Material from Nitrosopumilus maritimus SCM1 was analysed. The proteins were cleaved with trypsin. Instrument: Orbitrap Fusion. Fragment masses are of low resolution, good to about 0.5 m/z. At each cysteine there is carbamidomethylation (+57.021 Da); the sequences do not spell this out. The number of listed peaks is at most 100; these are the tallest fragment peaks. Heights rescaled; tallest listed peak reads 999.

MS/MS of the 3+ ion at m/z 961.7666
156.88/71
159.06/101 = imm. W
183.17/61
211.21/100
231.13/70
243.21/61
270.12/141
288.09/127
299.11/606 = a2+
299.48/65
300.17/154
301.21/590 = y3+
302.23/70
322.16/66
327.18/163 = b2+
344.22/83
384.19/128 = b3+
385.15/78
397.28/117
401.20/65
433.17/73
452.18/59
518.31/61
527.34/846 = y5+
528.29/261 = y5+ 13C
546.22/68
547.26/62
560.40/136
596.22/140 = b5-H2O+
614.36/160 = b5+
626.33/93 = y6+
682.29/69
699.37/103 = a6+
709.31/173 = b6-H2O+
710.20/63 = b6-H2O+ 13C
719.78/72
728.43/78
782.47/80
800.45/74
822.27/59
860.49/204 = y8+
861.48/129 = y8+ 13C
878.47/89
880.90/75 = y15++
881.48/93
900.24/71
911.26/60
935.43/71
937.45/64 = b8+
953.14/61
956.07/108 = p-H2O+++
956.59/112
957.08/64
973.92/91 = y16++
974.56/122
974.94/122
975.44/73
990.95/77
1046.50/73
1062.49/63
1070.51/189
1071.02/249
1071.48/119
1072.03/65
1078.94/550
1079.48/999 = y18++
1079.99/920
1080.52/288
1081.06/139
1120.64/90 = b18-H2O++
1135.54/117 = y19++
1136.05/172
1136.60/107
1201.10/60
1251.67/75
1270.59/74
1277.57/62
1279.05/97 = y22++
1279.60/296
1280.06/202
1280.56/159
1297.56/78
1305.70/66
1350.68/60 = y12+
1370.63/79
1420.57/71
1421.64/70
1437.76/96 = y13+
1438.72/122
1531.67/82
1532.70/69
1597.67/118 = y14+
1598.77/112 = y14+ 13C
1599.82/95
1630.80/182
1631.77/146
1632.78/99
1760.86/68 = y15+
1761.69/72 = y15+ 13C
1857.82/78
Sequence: YYGTEIPIWYCSSCNEPHVPEPGK - confident
Modifications: only the fixed ones | Formula: C130H183N31O40S2 | Theoretical neutral mass: 2882.2680 Da | Error: +3.5 ppm | Intensity explained: 42% | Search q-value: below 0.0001 | Source protein: Valine--tRNA ligase (Nmar_1477, A9A4R9) | Location: 404-427 | Observed mass: 2882.278 Da | Residues the ladder does not order: T4-E5, P7-I8, S13-E16, P17-H18, P20-E21, P22-K24